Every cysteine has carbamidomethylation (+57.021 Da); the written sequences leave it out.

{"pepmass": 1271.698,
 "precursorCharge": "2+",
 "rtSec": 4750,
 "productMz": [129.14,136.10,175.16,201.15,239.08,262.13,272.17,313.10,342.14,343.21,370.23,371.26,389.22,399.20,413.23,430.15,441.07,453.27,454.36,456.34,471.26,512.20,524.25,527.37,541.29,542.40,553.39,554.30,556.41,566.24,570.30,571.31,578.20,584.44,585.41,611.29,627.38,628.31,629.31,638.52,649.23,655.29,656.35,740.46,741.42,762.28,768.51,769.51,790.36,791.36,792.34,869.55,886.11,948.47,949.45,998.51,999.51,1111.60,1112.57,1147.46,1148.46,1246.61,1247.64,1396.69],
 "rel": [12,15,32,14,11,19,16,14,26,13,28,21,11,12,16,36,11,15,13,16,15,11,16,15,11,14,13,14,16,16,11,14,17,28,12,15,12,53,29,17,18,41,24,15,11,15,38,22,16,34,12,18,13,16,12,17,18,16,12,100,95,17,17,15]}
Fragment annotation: {"175.16": "y1 +R", "262.13": "y2 +S", "430.15": "y4 +PA", "628.31": "y6 +PT", "791.36": "y7 +Y", "949.45": "y9 +SA", "1147.46": "y11 +PT", "1246.61": "y12 +V", "370.23": "b4", "471.26": "b5 +T", "584.44": "b6 +L", "655.29": "b7 +A", "768.51": "b8 +L", "869.55": "b9 +T", "998.51": "b10 +E", "1111.60": "b11 +L", "413.23": "y4-NH3", "611.29": "y6-NH3", "239.08": "b3-H2O", "453.27": "b5-H2O", "566.24": "b6-H2O", "342.14": "a4", "556.41": "a6", "627.38": "a7", "740.46": "a8", "136.10": "imm Y", "585.41": "b6 13C", "629.31": "y6 13C", "769.51": "b8 13C", "792.34": "y7 13C", "1112.57": "b11 13C", "1247.64": "y12 13C"}
Possible peptides: {"KAGITLALTELNAVPTSAYPTPASR": "confident, 99%"}
PTMs: none
Formula: C113H188N30O36
Calculated monoisotopic mass: 2541.3803 Da
Explained intensity: 58%
Bond coverage: 16 of 24
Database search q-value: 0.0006
Order not shown by the fragments: K1-I4, N12-A13, P15-T16, S17-A18, P20-T21, P22-A23

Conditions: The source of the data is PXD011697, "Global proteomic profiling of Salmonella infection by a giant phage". The origin of the sample is Salmonella phage SPN3US. Peptides were produced with trypsin as the protease. Instrument | Orbitrap Fusion Lumos. Fragment m/z values are accurate only to about 0.5.